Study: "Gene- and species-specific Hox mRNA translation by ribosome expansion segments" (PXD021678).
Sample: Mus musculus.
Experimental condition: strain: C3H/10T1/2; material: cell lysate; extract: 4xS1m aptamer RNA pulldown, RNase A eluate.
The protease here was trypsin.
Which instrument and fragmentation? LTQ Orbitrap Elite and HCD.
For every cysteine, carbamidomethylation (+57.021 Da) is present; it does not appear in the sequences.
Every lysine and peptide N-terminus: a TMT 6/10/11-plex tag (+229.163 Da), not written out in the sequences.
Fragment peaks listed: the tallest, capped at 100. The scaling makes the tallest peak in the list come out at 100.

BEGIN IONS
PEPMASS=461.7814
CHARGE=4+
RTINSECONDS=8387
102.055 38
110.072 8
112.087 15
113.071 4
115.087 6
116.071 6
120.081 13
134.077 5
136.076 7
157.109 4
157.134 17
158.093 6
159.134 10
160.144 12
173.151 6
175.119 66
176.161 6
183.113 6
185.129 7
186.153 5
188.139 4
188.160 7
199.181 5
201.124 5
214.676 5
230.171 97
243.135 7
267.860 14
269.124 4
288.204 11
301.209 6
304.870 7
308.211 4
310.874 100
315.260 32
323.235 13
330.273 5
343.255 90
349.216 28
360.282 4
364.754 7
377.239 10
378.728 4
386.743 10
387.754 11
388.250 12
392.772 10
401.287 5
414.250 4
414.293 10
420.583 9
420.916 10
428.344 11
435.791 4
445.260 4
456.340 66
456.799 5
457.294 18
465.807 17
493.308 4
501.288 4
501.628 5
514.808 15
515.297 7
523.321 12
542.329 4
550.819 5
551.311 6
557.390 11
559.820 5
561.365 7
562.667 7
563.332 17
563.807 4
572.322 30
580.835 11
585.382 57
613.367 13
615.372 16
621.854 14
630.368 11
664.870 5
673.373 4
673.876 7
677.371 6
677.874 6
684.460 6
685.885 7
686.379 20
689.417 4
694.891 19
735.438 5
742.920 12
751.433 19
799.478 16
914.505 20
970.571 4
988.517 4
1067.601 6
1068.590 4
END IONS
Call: LIEVDDERKLR
ID confidence: confident, 99%
Could also be: -
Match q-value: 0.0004
Source protein: Small ribosomal subunit protein eS6 (Rps6, P62754)
Taxon: Mus musculus
Precursor neutral mass: 1843.096 Da
Order not fixed by the main ion series: none
Assignments:
imm. E 102.06
imm. R-NH3 112.09
y1-H2O 157.11
y1-NH3 158.09
y1 175.12
tag ion 230.17
internal-IE 243.14
y4+++ 267.86
y2 288.20
y5+++ 310.87
a1 315.26
y3++ 323.24
b1 343.26
y6+++ 349.22
y4-NH3++ 392.77
y4++ 401.29
y8+++ 420.58
y8+++ iso1 420.92
a2 428.34
b2 456.34
y5-H2O++ 456.80
y5-NH3++ 457.29
y5++ 465.81
y10+++ 501.29
y6-NH3++ 514.81
y6++ 523.32
a3 557.39
y7-NH3++ 572.32
y7++ 580.84
b3 585.38
parent+++ 615.37
y8-NH3++ 621.85
y8++ 630.37
y9-H2O++ 685.89
y9-NH3++ 686.38
y9++ 694.89
y10-NH3++ 742.92
y10++ 751.43
b5 799.48
b6 914.51